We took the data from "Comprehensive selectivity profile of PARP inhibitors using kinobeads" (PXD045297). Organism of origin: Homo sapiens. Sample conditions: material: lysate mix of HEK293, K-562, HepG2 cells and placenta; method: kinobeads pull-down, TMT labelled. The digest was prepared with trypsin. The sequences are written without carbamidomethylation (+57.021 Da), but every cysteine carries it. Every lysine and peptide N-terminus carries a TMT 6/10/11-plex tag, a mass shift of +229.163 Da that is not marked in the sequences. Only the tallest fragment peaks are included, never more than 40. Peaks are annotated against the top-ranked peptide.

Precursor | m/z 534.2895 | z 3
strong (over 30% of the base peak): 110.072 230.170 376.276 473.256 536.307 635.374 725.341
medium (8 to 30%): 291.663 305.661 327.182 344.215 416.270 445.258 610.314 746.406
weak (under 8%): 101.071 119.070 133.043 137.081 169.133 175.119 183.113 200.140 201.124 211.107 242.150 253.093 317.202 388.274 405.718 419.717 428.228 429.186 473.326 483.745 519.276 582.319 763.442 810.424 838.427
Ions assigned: 376.276 (y1 +K), 536.307 (y2 +C), 635.374 (y3 +V), 344.215 (b1 +N), 473.256 (b2 +E), 610.314 (b3 +H), 305.661 (b3^2), 725.341 (b4 +D), 838.427 (b5 +L), 419.717 (b5^2), 483.745 (b6^2 +Q), 519.276 (y2-NH3), 746.406 (y4-NH3), 445.258 (a2), 582.319 (a3), 242.150 (internal-LQ), 253.093 (internal-HD), 101.071 (imm. Q), 110.072 (imm. H), 133.043 (imm. C(cam)), 230.170 (intact tag)
Peptide call: NEHDLQVCK [0.99]
PTMs: only the fixed ones
Formula: C62[13C]8H115N17[15N]2O21S
Mass error: +1.4 ppm
Intensity explained: 79%
Bond coverage: 8 of 8
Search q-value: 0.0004
Source protein: AP2-associated protein kinase 1 (AAK1, Q2M2I8)
Residues: 80-88
Protein's organism: Homo sapiens
Peptide ends: one end was not made by the enzyme
Order taken from the database: none